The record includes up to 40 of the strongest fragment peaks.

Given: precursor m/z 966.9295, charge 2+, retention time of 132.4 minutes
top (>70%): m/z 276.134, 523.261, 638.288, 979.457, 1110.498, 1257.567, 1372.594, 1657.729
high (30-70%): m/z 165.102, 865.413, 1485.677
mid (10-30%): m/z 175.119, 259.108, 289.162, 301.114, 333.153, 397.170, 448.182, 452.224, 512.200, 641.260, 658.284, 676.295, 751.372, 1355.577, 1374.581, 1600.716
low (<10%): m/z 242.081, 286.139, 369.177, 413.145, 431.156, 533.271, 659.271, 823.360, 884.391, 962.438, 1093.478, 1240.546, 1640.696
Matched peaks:
y1 +R: 175.12
y2 +N: 289.16
y3 +Y: 452.22
y4 +A: 523.26
y5 +D: 638.29
y6 +I: 751.37
y7 +N: 865.41
y8 +N: 979.46
y9 +M: 1110.50
y10 +F: 1257.57
y11 +D: 1372.59
y12 +L: 1485.68
y13 +D: 1600.72
y14 +G: 1657.73
b2 +FQ: 276.13
b3 +G: 333.15
b4 +D: 448.18
b6 +LD: 676.30
b7 +F: 823.36
y8-17: 962.44
y9-17: 1093.48
y10-17: 1240.55
y11-17: 1355.58
y14-17: 1640.70
y15-18(2+): 884.39
b2-17: 259.11
b4-17: 431.16
b6-18: 658.28
b6-17: 659.27
int. GDL: 286.14
int. QGD: 301.11
Proposed sequence: FQGDLDFMNNIDAYNR
Estimated probability: 99%
Chemical formula: C84H121N23O28S | Calculated monoisotopic mass: 1931.8472 Da | Mass error: -1.4 ppm | Intensity explained: 87% | Species: Aquifex aeolicus | Precursor neutral mass: 1931.844 Da | Order not shown by the fragments: F1-Q2

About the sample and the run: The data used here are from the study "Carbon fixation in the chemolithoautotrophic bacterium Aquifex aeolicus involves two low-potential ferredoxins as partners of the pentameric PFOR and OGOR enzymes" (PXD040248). The sample was sourced from Aquifex aeolicus. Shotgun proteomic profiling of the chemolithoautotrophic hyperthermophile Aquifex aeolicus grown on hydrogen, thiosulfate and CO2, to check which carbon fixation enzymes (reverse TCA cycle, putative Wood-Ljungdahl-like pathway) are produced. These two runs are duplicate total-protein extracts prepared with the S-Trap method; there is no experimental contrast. Recorded for this sample: strain: VF5; material: cells; medium: SME mineral medium with thiosulfate under H2/CO2; time: late exponential phase; extract: total protein extract (5% SDS), S-Trap digestion. The sample was digested using trypsin. Tandem mass spectra were obtained on Q Exactive by means of HCD fragmentation.